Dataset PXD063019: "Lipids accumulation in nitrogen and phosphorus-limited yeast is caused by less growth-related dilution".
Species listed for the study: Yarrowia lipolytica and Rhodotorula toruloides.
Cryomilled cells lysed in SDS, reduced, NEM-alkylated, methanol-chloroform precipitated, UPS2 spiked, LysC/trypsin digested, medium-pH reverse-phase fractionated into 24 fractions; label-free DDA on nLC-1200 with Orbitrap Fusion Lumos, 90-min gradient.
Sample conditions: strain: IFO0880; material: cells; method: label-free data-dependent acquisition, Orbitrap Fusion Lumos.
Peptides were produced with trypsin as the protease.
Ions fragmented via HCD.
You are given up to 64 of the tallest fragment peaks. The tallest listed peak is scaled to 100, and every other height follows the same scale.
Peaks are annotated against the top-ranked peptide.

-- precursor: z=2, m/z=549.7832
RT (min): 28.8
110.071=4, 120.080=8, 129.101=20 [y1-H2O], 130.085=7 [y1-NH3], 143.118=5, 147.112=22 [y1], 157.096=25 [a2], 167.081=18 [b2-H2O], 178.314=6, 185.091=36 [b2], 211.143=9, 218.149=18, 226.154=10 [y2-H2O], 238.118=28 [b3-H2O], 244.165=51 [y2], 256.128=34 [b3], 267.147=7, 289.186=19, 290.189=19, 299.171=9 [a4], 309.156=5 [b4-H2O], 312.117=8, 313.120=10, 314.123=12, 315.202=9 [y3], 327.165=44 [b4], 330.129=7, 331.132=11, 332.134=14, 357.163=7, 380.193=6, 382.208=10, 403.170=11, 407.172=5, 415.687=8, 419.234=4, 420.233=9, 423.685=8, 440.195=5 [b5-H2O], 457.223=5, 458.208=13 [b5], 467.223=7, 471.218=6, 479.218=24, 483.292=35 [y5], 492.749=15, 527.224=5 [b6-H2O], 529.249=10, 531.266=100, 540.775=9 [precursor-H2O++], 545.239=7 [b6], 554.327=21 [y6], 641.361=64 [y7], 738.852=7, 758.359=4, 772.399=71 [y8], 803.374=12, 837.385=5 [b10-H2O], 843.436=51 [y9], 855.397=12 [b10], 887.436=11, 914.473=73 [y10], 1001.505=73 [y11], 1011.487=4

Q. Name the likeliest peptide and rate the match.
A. PSAAMSAPAAPK (prob. 99%)

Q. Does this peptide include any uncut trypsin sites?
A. The peptide contains none.

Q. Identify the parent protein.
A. Elongation factor 3 (RHTO0S_07e00760g, A0A061AZA9, Rhodotorula toruloides), residues 2 to 13; it is shared, with other genes numbering 1.

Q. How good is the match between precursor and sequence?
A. The computed m/z is 549.7842; the error is therefore -1.9 ppm.